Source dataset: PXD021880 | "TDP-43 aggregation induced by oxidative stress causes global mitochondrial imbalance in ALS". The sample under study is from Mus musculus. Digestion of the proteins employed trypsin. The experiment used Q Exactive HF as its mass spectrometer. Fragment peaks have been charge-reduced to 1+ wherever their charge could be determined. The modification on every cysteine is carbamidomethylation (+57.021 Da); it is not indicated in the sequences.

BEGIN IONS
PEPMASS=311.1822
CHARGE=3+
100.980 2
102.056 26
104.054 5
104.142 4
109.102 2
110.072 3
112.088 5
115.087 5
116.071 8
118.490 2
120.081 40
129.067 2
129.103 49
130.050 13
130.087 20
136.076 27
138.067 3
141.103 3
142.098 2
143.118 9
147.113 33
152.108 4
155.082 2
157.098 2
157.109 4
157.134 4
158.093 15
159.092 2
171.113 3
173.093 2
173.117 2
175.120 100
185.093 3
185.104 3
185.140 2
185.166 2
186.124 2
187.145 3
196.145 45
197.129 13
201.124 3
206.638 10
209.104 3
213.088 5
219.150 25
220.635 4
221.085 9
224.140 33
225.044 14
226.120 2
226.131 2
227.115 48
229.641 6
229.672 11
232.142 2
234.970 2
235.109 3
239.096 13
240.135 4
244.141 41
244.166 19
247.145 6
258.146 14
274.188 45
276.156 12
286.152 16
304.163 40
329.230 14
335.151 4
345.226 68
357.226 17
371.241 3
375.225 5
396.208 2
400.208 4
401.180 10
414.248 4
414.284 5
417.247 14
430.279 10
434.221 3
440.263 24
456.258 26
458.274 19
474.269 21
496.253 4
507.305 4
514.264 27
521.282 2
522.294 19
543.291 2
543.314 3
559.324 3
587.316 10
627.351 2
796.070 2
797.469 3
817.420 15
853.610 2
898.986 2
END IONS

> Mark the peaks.
175.120 y1
274.188 y2
345.226 y3
173.117 y3 2+
474.269 y4
244.141 b2
357.226 b3
458.274 b4
229.641 b4 2+
587.316 b5
157.109 y1-H2O
158.093 y1-NH3
456.258 y4-H2O
226.131 b2-H2O
227.115 b2-NH3
440.263 b4-H2O
220.635 b4-H2O 2+
329.230 a3
430.279 a4
559.324 a5
371.241 int. RLT
102.056 E immonium
112.088 R-NH3 immonium

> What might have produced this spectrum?
SRLTEAVR
Est. probability: 0.99

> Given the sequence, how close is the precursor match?
Computed m/z 311.1822, giving +0.1 ppm error.

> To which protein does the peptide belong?
Valine--tRNA ligase (Vars1, Q9Z1Q9), residues 988 to 995.

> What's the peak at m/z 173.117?
Ion: y3 2+. m/z: 173.117. Corresponds to the last 3 residues (AVR), charge 2+.